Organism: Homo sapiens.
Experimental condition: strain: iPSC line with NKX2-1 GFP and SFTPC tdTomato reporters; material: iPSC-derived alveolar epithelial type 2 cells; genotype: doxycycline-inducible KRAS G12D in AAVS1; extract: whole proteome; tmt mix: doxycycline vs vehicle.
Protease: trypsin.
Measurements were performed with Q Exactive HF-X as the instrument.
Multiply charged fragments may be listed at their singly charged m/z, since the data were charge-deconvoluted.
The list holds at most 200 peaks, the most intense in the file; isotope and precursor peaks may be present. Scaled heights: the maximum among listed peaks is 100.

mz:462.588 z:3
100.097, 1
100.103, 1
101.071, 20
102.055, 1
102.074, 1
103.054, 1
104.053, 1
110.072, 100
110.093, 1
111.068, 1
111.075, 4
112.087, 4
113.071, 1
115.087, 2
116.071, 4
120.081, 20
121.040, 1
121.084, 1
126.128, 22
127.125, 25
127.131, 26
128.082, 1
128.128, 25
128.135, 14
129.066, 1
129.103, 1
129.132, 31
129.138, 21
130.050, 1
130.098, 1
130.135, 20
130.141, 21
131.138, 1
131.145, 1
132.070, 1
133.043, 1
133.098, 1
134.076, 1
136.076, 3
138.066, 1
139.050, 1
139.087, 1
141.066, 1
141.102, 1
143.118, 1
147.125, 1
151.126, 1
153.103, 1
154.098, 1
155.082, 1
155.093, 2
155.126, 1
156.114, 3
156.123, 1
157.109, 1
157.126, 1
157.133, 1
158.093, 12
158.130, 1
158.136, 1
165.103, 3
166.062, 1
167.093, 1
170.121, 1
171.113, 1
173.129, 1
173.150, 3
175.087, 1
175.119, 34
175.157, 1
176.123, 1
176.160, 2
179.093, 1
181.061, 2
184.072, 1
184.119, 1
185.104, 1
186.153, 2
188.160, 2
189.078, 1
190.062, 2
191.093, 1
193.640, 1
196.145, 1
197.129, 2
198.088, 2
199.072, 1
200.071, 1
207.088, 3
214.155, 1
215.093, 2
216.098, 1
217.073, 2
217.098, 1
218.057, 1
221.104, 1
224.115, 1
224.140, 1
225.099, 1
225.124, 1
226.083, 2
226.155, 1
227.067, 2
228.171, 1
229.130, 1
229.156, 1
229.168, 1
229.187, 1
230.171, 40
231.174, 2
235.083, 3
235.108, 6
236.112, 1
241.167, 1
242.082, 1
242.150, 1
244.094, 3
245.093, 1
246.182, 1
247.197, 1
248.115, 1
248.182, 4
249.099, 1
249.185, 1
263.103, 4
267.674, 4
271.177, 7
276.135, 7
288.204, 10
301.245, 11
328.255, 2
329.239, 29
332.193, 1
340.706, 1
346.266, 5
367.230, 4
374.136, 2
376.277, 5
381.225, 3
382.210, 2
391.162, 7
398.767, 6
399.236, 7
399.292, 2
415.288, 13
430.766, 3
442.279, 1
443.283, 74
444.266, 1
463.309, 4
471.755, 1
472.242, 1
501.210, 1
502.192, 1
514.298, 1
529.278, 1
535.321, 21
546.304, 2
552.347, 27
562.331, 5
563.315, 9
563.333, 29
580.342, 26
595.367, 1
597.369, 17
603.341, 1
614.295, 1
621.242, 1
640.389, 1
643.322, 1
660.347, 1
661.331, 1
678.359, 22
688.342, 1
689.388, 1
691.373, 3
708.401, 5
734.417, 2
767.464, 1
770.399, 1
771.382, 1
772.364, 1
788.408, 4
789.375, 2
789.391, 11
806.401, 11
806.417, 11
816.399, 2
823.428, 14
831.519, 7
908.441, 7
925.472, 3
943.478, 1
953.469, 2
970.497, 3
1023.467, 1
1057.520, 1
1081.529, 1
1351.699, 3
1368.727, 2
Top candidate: (tmt)-VNHQDFQLR, probability 0.99
Mods: a TMT 6/10/11-plex tag on the N-terminus; Theoretical neutral mass: 1384.7414 Da; Explained intensity: 79%; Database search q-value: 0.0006; Source protein: Isoform 3 of Xaa-Pro aminopeptidase 1 (XPNPEP1, Q9NQW7-3); Position in protein: 12-20; Protein's organism: Homo sapiens; Observed mass: 1384.742 Da; Residues whose order the peaks leave open: none
Fragment assignments: y1 +R at 175.119; y2 +L at 288.204; y4 +FQ at 563.333; y5 +D at 678.359; y6 +Q at 806.417; y7 +H at 943.478; y7^2 at 472.242; y8 +N at 1057.520; b1 +(tmt)-V at 329.239; b2 +N at 443.283; b3 +H at 580.342; b4 +Q at 708.401; b5 +D at 823.428; b6 +F at 970.497; y1-H2O at 157.109; y1-NH3 at 158.093; y2-NH3 at 271.177; y3-NH3 at 399.236; y4-NH3 at 546.304; y5-H2O at 660.347; y5-NH3 at 661.331; y6-H2O at 788.408; y6-NH3 at 789.391; y7-H2O at 925.472; b3-H2O at 562.331; b3-NH3 at 563.315; b4-NH3 at 691.373; b5-NH3 at 806.401; b6-NH3 at 953.469; b7-NH3 at 1081.529; a1 at 301.245; a2 at 415.288; a3 at 552.347; internal-QL-CO at 214.155; internal-QD-CO at 216.098; internal-DF-CO at 235.108; internal-QL at 242.150; internal-QD at 244.094; internal-DF at 263.103; internal-FQ at 276.135; internal-QDF at 391.162; Imm-Q at 101.071; Imm-H at 110.072; Imm-R-NH3 at 112.087; Imm-F at 120.081; whole tag at 230.171; tag reporter at 126.128; tag reporter at 127.125; tag reporter at 127.131; tag reporter at 128.128; tag reporter at 128.135; tag reporter at 129.132; tag reporter at 129.138; tag reporter at 130.135; tag reporter at 130.141; tag reporter at 131.138; tag reporter at 131.145; Imm-Q iso1 at 102.074; Imm-H iso1 at 111.075; Imm-F iso1 at 121.084; y1 iso1 at 176.123; whole tag iso1 at 231.174; internal-DF-CO iso1 at 236.112